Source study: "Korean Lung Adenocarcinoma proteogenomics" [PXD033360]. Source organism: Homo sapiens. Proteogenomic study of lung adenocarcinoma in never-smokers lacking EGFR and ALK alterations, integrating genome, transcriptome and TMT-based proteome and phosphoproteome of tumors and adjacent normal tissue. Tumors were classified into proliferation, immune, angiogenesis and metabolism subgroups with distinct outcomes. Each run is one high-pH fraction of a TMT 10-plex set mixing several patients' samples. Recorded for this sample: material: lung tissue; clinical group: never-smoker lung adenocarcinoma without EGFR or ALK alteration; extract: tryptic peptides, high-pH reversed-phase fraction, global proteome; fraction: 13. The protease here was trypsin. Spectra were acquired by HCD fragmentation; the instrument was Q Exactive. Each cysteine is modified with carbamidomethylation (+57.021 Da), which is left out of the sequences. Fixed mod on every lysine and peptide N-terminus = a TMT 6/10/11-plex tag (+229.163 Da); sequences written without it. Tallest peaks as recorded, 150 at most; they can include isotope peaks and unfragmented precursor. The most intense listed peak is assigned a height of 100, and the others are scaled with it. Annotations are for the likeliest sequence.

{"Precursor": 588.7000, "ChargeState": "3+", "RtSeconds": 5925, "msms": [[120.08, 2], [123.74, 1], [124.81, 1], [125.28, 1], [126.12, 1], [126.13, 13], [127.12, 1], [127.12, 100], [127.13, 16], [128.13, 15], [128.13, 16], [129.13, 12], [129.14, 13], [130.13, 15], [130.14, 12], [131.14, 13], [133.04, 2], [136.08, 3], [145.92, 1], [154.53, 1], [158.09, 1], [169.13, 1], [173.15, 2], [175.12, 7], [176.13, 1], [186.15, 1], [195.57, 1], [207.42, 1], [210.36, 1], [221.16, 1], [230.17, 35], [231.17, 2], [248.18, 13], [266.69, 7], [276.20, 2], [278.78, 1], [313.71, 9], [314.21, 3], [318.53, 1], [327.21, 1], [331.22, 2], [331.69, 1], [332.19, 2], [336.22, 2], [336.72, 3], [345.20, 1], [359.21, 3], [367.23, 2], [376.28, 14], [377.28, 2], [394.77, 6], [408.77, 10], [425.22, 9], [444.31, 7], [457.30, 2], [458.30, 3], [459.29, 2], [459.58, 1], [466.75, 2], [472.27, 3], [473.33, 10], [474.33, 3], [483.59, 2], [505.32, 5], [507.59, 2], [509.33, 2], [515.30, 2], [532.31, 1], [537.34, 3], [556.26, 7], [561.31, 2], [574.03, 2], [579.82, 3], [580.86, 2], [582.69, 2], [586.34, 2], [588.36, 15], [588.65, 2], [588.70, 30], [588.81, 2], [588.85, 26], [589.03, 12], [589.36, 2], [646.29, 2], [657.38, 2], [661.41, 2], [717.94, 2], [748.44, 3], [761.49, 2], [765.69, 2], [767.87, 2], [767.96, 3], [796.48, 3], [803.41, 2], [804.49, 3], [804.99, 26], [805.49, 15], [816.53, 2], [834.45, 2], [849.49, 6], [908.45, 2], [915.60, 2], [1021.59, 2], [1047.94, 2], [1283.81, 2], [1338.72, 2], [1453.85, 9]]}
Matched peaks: 126.12 tag reporter; 126.13 tag reporter; 127.12 tag reporter; 127.12 tag reporter; 127.13 tag reporter; 128.13 tag reporter; 128.13 tag reporter; 129.13 tag reporter; 129.14 tag reporter; 130.13 tag reporter; 130.14 tag reporter; 131.14 tag reporter; 230.17 whole tag; 231.17 whole tag iso1; 331.22 b1; 376.28 y1; 377.28 y1 iso1; 408.77 b4^2; 458.30 b5^2; 505.32 y2; 537.34 b7^2; 580.86 b8^2; 582.69 prec-H2O^3; 588.70 prec^3; 589.03 prec^3 iso1; 748.44 y5; 816.53 b4; 849.49 y6; 915.60 b5
Possible identities:
1) TKGAVTGSVEK | 0.99
PTMs: only the fixed ones
Molecular formula: C69[13C]12H141N16[15N]3O23
Mass error: +1.2 ppm
Matched intensity: 56%
Bond coverage: 8 of 10
Protein match: Perilipin-2 (PLIN2, Q99541)
Taxon: Homo sapiens
Order taken from the database: K2-A4